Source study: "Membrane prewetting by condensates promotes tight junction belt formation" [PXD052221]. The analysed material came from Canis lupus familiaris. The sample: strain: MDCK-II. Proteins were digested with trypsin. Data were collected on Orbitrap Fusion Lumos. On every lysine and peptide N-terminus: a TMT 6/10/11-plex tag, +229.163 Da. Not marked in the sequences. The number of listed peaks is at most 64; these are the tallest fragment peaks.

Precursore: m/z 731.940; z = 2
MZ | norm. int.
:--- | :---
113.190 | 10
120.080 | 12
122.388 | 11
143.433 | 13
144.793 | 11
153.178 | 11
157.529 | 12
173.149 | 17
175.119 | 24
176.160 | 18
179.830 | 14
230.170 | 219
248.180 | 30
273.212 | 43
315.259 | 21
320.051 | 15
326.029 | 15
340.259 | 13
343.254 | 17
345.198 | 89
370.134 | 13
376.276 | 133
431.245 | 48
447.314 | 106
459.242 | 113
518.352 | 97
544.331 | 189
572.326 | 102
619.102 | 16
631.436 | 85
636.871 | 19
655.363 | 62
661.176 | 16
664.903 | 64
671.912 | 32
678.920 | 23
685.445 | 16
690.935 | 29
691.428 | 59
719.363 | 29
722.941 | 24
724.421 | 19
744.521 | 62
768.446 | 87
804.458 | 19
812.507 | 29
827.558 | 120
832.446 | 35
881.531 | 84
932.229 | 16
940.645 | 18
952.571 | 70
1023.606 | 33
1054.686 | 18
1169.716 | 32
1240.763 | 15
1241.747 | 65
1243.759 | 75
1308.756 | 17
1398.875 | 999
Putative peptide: DNIM(ox)LLAAK (99%)
Molecular formula: C59[13C]8H117N13[15N]2O18S
Theoretical neutral mass: 1461.8631 Da
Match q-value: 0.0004
Order not fixed by the main ion series: none
Explained peaks: 376.276 (y1), 447.314 (y2), 518.352 (y3), 631.436 (y4), 744.521 (y5), 345.198 (b1), 459.242 (b2), 572.326 (b3), 719.363 (b4), 832.446 (b5), 827.558 (y6-CH4SO), 940.645 (y7-CH4SO), 1054.686 (y8-CH4SO), 655.363 (b4-CH4SO), 768.446 (b5-CH4SO), 881.531 (b6-CH4SO), 952.571 (b7-CH4SO), 1023.606 (b8-CH4SO), 431.245 (a2), 544.331 (a3), 722.941 (p-H2O^2), 230.170 (intact tag)